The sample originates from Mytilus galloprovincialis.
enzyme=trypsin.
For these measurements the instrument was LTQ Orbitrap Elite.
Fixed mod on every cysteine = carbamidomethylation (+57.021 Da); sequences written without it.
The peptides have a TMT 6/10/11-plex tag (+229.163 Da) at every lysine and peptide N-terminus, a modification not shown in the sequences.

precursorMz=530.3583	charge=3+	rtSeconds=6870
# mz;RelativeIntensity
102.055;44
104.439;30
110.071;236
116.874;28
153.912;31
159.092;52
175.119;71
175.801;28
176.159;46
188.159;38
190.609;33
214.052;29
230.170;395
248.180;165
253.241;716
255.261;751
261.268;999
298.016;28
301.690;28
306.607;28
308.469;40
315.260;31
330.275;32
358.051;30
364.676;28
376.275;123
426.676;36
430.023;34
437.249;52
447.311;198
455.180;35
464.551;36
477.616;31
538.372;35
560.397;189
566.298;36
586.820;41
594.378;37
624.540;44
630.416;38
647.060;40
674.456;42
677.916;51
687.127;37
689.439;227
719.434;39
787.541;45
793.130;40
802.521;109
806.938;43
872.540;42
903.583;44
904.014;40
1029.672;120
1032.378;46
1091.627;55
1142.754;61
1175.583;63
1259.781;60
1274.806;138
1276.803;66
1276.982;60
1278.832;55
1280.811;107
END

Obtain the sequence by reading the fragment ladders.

At charge 3+, a precursor m/z of 530.3583 gives a neutral mass of 1588.053 Da.

The y ladder begins at 19.018 (water plus a proton) and is read from the C-terminus:
y1 376.275: +357.257 = K(+229.16)
y2 447.311: +71.036 = A
y3 560.397: +113.086 = L/I
y4 689.439: +129.042 = E
y5 802.521: +113.082 = L/I
What is left from the last y ion to MH+: 786.54 = a stretch of undetermined residues

Start at 1.007 (a proton) and follow the b series from the N-terminus:
b2 674.456: +673.449 = perhaps K(+229.16) + S, after taking off the terminal +229.16 (order unknown)
b3 787.541: +113.085 = L/I
b5 1029.672: +242.131 = perhaps E + L/I (order unknown)
b6 1142.754: +113.082 = L/I
The whole peptide (MH+ - H2O) lies 428.30 above the last b ion, matching perhaps A + K(+229.16) (order unknown)

What the steps support is <gap 673.449>LLELAK; they leave the rest open. L stands for leucine or isoleucine, which have the same mass.

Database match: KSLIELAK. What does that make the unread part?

673.449: (tmt)-K(tmt)S, 673.453 by calculation
Total: 1588.053 Da calculated, 1588.053 Da from the precursor.

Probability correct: 0.99
Matched peaks: 102.055 imm. E, 230.170 whole tag, 376.275 y1, 447.311 y2, 560.397 y3, 674.456 b2, 689.439 y4, 787.541 b3, 802.521 y5, 1029.672 b5, 1142.754 b6